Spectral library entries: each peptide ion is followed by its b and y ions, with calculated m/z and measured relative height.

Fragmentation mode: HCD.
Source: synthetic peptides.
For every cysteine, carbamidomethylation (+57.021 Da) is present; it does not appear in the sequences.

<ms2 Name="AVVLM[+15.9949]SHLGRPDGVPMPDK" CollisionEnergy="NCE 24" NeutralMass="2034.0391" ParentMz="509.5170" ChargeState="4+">
<mz>147.113 171.113 270.181 359.193 483.594 551.601 584.793 587.286 589.296 622.318 641.335 655.341 743.376 753.380 754.392 826.898</mz>
<int>0.02 0.12 0.01 0.01 0.01 0.05 0.02 0.01 0.20 1.00 0.02 0.06 0.01 0.03 0.02 0.04</int>
<ion>"y_1" "b_2" "b_3" "y_3" "b_14+++" "y_15+++" "y_11++" "y_5" "y_16+++" "y_17+++" "y_12++" "y_18+++" "y_7" "y_14++" "b_7" "y_15++"</ion>
</ms2>

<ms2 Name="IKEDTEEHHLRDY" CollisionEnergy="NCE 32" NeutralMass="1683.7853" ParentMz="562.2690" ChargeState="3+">
<mz>182.081 242.186 297.108 352.180 371.229 420.709 453.209 485.230 486.256 491.727 549.752 566.293 600.276 657.789 703.352 722.310 786.358 840.411 845.389 969.454 982.448 1098.496 1199.544</mz>
<int>0.20 0.11 0.29 0.14 0.05 0.15 0.13 0.07 0.02 0.01 0.04 0.22 0.23 0.25 0.26 1.00 0.39 0.09 0.02 0.04 0.02 0.02 0.01</int>
<ion>"y_1" "b_2" "y_2" "y_5++" "b_3" "y_6++" "y_3" "y_7++" "b_4" "b_8++" "y_8++" "y_4" "y_9++" "y_10++" "y_5" "y_11++" "y_12++" "y_6" "b_7" "y_7" "b_8" "y_8" "y_9"</ion>
</ms2>

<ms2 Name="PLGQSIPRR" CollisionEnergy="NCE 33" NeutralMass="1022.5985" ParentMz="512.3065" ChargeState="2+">
<mz>175.119 211.144 268.166 396.224 407.238 428.273 463.780 483.256 541.357 628.389 813.469 849.494 926.553</mz>
<int>1.00 0.14 0.07 0.05 0.11 0.13 0.18 0.03 0.05 0.07 0.25 0.11 0.07</int>
<ion>"y_1" "b_2" "b_3" "b_4" "y_7++" "y_3" "y_8++" "b_5" "y_4" "y_5" "y_7" "b_8" "y_8"</ion>
</ms2>

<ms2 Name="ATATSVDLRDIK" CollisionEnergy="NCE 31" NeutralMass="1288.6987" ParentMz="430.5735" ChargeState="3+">
<mz>147.113 173.092 244.129 260.197 322.708 345.177 375.224 380.222 429.756 473.272 523.796 531.325 559.314 609.838 644.409 759.436 945.536 1046.584</mz>
<int>0.59 0.63 0.02 1.00 0.24 0.01 0.05 0.01 0.09 0.29 0.54 0.09 0.49 0.09 0.26 0.32 0.28 0.06</int>
<ion>"y_1" "b_2" "b_3" "y_2" "y_5++" "b_4" "y_3" "y_6++" "y_7++" "y_8++" "y_9++" "y_4" "y_10++" "y_11++" "y_5" "y_6" "y_8" "y_9"</ion>
</ms2>

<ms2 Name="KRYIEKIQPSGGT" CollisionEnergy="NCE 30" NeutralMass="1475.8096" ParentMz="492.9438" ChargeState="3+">
<mz>120.066 177.087 285.203 409.748 418.193 466.290 530.319 561.351 578.846 622.362 650.872 679.383 690.393 818.488 1059.631</mz>
<int>1.00 0.20 0.04 0.20 0.26 0.23 0.46 0.07 0.06 0.35 0.45 0.67 0.25 0.10 0.09</int>
<ion>"y_1" "y_2" "b_2" "b_6++" "y_5" "b_7++" "b_8++" "b_4" "b_9++" "b_10++" "b_11++" "b_12++" "b_5" "b_6" "b_8"</ion>
</ms2>

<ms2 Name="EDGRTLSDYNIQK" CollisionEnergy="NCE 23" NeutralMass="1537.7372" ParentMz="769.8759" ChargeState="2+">
<mz>275.171 647.841 665.362 874.390 1151.496 1264.580</mz>
<int>0.20 1.00 0.20 0.20 0.10 0.20</int>
<ion>"y_2" "y_11++" "y_5" "b_8" "b_10" "b_11"</ion>
</ms2>

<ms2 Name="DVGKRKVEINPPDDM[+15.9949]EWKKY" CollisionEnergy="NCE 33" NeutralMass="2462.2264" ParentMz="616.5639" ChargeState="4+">
<mz>182.081 215.103 272.124 310.176 312.679 342.711 377.200 380.556 392.245 412.907 438.271 442.201 450.718 456.767 483.600 508.231 513.309 521.942 570.330 614.271 618.857 624.350 662.798 667.383 684.415 719.819 724.896 750.384 753.393 761.391 782.410 783.407 855.928 900.428 912.526 920.449 1025.610 1130.482 1139.653 1227.535</mz>
<int>0.46 0.16 0.02 0.45 0.07 0.04 0.03 0.03 0.08 0.03 0.16 0.12 0.17 0.18 0.02 0.14 0.35 0.05 1.00 0.18 0.17 0.11 0.46 0.04 0.03 0.04 0.14 0.07 0.06 0.03 0.19 0.08 0.02 0.02 0.05 0.04 0.03 0.02 0.10 0.02</int>
<ion>"y_1" "b_2" "b_3" "y_2" "y_4++" "b_6++" "y_5++" "b_10+++" "b_7++" "b_11+++" "y_3" "y_10+++" "y_6++" "b_8++" "b_13+++" "y_7++" "b_9++" "b_14+++" "b_10++" "y_9++" "b_11++" "y_4" "y_10++" "b_12++" "b_6" "y_11++" "b_13++" "y_18+++" "y_5" "b_19+++" "b_14++" "y_19+++" "b_15++" "y_6" "b_8" "b_16++" "b_9" "y_8" "b_10" "y_9"</ion>
</ms2>

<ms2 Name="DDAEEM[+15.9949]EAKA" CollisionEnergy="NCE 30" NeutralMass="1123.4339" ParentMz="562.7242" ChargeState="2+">
<mz>218.150 231.061 289.187 302.098 418.230 431.141 447.697 565.265 694.308 823.350 894.387</mz>
<int>0.25 1.00 0.10 0.35 0.17 0.09 0.09 0.17 0.62 0.51 0.46</int>
<ion>"y_2" "b_2" "y_3" "b_3" "y_4" "b_4" "y_8++" "y_5" "y_6" "y_7" "y_8"</ion>
</ms2>

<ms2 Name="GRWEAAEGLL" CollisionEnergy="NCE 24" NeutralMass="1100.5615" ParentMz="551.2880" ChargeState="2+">
<mz>132.102 245.186 302.207 400.688 429.199 431.250 485.741 502.287 529.252 573.324 600.289 671.326 800.369 857.390 970.474</mz>
<int>0.27 0.11 0.05 0.03 0.37 0.05 0.34 0.02 0.05 0.01 0.06 0.15 0.23 1.00 0.50</int>
<ion>"y_1" "y_2" "y_3" "b_7++" "b_8++" "y_4" "b_9++" "y_5" "b_4" "y_6" "b_5" "b_6" "b_7" "b_8" "b_9"</ion>
</ms2>

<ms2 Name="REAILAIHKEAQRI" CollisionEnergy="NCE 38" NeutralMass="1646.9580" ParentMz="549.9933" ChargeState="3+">
<mz>132.102 286.151 288.203 292.182 327.700 357.188 372.722 416.262 441.251 452.772 470.272 487.299 497.793 516.819 533.312 581.341 583.356 589.854 616.341 616.859 654.393 681.914 744.436 746.436 767.477 881.495 904.536 994.579 1065.616 1178.700</mz>
<int>0.02 0.02 0.02 0.01 0.05 0.06 0.09 0.06 0.46 0.11 0.22 0.32 0.04 0.18 0.04 0.08 0.34 0.02 0.85 0.02 1.00 0.02 0.96 0.06 0.92 0.35 0.08 0.04 0.04 0.01</int>
<ion>"y_1" "b_2" "y_2" "b_5++" "b_6++" "b_3" "y_6++" "y_3" "y_7++" "b_8++" "b_4" "y_4" "y_8++" "b_9++" "y_9++" "b_10++" "b_5" "y_10++" "y_5" "b_11++" "b_6" "y_12++" "y_6" "y_13++" "b_7" "y_7" "b_8" "y_8" "y_9" "y_10"</ion>
</ms2>

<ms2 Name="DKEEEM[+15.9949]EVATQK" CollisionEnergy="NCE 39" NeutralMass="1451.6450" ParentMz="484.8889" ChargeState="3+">
<mz>147.113 244.129 275.171 373.172 376.219 447.256 502.214 546.325 631.257 675.367 778.292 907.335</mz>
<int>0.42 0.24 0.27 0.18 0.52 1.00 0.25 0.33 0.34 0.19 0.09 0.09</int>
<ion>"y_1" "b_2" "y_2" "b_3" "y_3" "y_4" "b_4" "y_5" "b_5" "y_6" "b_6" "b_7"</ion>
</ms2>